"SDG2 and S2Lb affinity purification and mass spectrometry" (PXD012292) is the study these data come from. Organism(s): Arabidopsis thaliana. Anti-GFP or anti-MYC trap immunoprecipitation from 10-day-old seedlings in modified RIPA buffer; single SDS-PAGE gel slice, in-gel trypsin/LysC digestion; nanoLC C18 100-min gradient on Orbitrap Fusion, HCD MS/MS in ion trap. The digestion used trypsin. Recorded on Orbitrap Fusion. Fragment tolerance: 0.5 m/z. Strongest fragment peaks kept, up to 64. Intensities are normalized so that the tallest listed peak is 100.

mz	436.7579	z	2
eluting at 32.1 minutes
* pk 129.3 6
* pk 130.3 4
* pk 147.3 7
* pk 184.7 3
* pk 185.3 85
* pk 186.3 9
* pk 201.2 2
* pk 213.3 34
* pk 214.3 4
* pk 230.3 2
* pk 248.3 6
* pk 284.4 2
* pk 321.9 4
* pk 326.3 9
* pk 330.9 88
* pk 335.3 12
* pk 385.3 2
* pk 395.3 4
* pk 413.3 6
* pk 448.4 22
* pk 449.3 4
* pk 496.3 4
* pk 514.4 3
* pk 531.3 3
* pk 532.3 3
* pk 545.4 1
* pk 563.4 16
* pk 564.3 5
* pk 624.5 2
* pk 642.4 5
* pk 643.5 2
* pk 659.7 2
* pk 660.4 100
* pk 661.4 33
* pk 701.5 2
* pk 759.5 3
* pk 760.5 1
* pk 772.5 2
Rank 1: LVPDLSTK
Assignment confidence: 99%
Formula: C39H69N9O13
Precursor mass error: -0.3 ppm
Share of listed intensity explained: 85%
Interpreted peaks:
660.4  y6
330.9  y6++
185.3  a2
213.3  b2
661.4  y6 iso1
448.4  y4
563.4  y5
335.3  y3
147.3  y1
248.3  y2
642.4  y6-H2O
564.3  y5 iso1
449.3  y4 iso1
759.5  y7
230.3  y2-H2O
545.4  y5-H2O
760.5  y7 iso1